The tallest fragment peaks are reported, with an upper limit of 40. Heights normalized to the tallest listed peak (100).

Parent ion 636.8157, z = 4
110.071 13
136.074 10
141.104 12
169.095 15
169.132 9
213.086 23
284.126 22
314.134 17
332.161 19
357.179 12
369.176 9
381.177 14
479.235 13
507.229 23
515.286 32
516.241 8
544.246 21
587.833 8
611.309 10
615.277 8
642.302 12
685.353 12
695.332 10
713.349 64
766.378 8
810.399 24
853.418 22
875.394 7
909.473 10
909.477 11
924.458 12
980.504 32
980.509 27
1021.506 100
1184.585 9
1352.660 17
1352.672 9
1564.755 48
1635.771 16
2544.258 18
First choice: GHHGPVGAPVAPDPAYPASGGHPAAEK (good)
PTMs: none
Monoisotopic mass: 2543.2306 Da
Error: +1.2 ppm
Explained intensity: 81%
Neutral mass: 2543.234 Da
Order taken from the database: G1-G7, P12-D13, P14-A15, G20-H22, P23-K27
Marked peaks: 1021.506 (y11) | 713.349 (b8) | 1564.755 (y16) | 515.286 (y5) | 980.504 (b11) | 810.399 (b9) | 213.086 (internal PD) | 507.229 (internal PASGGH) | 853.418 (y9) | 284.126 (internal APD) | 332.161 (internal PAY) | 2544.258 (prec) | 314.134 (b3-H2O) | 1352.660 (y14) | 1635.771 (y17) | 381.177 (internal APDP) | 110.071 (imm. H) | 357.179 (b8^2) | 642.302 (b7) | 685.353 (a8) | 924.458 (y10) | 909.473 (b10) | 695.332 (b8-H2O) | 611.309 (y19^3) | 136.074 (imm. Y) | 1184.585 (y12) | 369.176 (internal PAAE) | 766.378 (y8)

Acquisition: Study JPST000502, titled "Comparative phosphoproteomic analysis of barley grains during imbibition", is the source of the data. Conditions of this sample: organism: Hordeum vulgare; strain: Golden Promise; material: embryo; extract: phosphopeptide enrichment (HAMMOC, titania). The protease here was trypsin. The instrument was TripleTOF 5600.